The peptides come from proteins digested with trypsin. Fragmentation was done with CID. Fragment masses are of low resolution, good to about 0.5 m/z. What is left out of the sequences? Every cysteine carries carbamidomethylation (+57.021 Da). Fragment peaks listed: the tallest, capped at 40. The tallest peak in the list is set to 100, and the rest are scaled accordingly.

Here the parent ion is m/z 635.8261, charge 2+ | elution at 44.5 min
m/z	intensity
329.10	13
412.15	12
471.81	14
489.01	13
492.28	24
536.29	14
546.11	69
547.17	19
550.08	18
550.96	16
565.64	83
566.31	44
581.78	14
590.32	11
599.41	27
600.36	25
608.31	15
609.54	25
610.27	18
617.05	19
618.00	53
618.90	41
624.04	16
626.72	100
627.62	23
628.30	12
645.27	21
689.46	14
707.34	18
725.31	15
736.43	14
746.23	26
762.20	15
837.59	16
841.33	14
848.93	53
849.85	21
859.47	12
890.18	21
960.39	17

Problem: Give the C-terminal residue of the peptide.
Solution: Arginine, symbol R.

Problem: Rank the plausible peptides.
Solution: FYTLTVGANER
Reliability: confident
Close rivals: none in contention

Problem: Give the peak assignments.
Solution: y4 = 489.01, y5 = 546.11, y6 = 645.27, y7 = 746.23, y8 = 859.47, y9 = 960.39, b3 = 412.15, b6 = 725.31, y8-H2O = 841.33, b5-H2O = 608.31, b6-H2O = 707.34, parent-H2O²⁺ = 626.72, y5 M+1 = 547.17

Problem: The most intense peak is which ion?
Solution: The ion at m/z 626.72 is parent-H2O²⁺, corresponding to the whole peptide after loss of water.

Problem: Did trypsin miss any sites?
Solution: No site was missed.